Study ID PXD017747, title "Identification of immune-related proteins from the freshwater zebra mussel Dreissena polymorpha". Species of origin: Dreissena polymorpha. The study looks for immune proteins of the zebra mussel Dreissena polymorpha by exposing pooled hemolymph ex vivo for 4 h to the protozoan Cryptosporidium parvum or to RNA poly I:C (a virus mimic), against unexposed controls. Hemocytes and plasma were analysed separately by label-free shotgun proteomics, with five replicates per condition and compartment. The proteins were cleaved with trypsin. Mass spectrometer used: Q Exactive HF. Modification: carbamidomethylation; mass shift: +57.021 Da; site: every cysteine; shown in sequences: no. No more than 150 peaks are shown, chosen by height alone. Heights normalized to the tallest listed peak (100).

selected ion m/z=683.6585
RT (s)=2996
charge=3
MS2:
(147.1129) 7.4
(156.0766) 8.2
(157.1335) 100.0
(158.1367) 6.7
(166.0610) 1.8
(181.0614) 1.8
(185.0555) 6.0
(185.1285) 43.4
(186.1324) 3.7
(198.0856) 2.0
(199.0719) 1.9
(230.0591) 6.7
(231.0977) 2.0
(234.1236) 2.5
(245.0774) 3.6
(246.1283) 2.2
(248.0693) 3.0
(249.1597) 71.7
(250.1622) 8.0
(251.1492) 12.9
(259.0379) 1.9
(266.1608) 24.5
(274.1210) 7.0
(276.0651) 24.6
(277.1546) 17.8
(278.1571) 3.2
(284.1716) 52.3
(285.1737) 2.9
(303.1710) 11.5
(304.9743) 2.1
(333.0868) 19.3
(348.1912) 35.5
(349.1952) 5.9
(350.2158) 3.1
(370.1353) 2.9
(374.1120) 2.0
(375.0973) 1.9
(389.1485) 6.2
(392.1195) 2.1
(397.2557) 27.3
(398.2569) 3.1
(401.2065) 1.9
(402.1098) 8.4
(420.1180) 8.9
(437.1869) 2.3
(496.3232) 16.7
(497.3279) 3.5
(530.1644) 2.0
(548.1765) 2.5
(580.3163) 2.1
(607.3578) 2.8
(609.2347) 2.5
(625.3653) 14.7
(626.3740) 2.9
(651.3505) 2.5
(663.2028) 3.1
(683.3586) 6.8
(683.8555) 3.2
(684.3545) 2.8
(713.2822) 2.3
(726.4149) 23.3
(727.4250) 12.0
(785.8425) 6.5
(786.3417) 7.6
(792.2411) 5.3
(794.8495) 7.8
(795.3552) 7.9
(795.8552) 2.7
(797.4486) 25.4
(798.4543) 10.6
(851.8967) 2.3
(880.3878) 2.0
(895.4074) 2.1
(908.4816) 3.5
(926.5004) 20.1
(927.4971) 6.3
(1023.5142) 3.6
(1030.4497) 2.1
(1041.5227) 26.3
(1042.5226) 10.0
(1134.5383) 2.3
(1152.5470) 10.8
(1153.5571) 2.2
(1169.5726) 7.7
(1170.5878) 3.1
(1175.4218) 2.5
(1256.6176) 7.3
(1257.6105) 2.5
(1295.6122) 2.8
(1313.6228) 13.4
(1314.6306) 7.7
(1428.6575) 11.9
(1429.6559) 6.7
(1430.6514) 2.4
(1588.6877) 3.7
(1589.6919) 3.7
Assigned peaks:
* 147.1129 = y1+
* 157.1335 = a2+
* 158.1367 = a2+ iso1
* 185.1285 = b2+
* 186.1324 = b2+ iso1
* 231.0977 = internal-TE
* 245.0774 = internal-DE
* 246.1283 = internal-IC-CO
* 248.0693 = internal-CD-CO
* 249.1597 = internal-IY-CO
* 250.1622 = internal-IY-CO iso1
* 251.1492 = internal-IH
* 266.1608 = y2-H2O+
* 274.1210 = internal-IC
* 276.0651 = internal-CD
* 277.1546 = internal-IY
* 278.1571 = internal-IY iso1
* 284.1716 = y2+
* 285.1737 = y2+ iso1
* 333.0868 = internal-CDG
* 348.1912 = b3+
* 349.1952 = b3+ iso1
* 350.2158 = internal-VIH
* 389.1485 = internal-ICD
* 397.2557 = y3+
* 398.2569 = y3+ iso1
* 420.1180 = internal-CDGS
* 437.1869 = internal-YIC
* 496.3232 = y4+
* 497.3279 = y4+ iso1
* 607.3578 = y5-H2O+
* 625.3653 = y5+
* 626.3740 = y5+ iso1
* 726.4149 = y6+
* 727.4250 = y6+ iso1
* 785.8425 = y14-H2O++
* 786.3417 = y14-NH3++
* 794.8495 = y14++
* 795.3552 = y14++ iso1
* 795.8552 = y14++ iso2
* 797.4486 = y7+
* 798.4543 = y7+ iso1
* 880.3878 = b8+
* 908.4816 = y8-H2O+
* 926.5004 = y8+
* 927.4971 = y8+ iso1
* 1023.5142 = y9-H2O+
* 1041.5227 = y9+
* 1042.5226 = y9+ iso1
* 1152.5470 = y10-NH3+
* 1153.5571 = y10-NH3+ iso1
* 1169.5726 = y10+
* 1256.6176 = y11+
* 1257.6105 = y11+ iso1
* 1295.6122 = y12-H2O+
* 1313.6228 = y12+
* 1314.6306 = y12+ iso1
* 1428.6575 = y13+
* 1429.6559 = y13+ iso1
* 1430.6514 = y13+ iso2
* 1588.6877 = y14+
* 1589.6919 = y14+ iso1
Peptide candidates:
1. AIYICDGSQDEATEVIHK | very strong, 99%
Modified residues: only the fixed ones
Calculated monoisotopic mass: 2047.9521 Da
Intensity explained: 88%
Backbone bonds with an ion: 16 of 17
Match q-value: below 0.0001
Organism: Dreissena polymorpha